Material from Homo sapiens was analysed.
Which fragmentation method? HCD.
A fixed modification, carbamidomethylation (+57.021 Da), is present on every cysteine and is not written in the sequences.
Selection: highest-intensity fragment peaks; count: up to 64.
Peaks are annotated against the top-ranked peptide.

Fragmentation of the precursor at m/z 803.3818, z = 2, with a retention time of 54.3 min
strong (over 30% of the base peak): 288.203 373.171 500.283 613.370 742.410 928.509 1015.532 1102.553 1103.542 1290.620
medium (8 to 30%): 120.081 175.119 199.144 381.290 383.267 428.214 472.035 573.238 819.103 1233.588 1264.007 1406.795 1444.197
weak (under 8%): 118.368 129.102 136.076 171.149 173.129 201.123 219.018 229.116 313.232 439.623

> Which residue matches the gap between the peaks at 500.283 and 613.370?
The step is 113.087; leucine or isoleucine (L/I) has residue mass 113.084 and matches it.

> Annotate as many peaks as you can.
* 175.119 = y1
* 288.203 = y2
* 500.283 = y4
* 613.370 = y5
* 742.410 = y6
* 1102.553 = y9
* 1233.588 = y10
* 1290.620 = y11
* 373.171 = b4
* 573.238 = b6-H2O

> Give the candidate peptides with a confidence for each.
SDLGMSSWELPDLR, 99%

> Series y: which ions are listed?
y1, y2, y4, y5, y6, y9, y10 and y11.

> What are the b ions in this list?
b4.

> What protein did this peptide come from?
Protein FAM78B (FAM78B, Q5VT40), residues 84 to 97.

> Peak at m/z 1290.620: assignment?
Ion: y11. m/z: 1290.620. Corresponds to the last 11 residues (GMSSWELPDLR), charge 1+.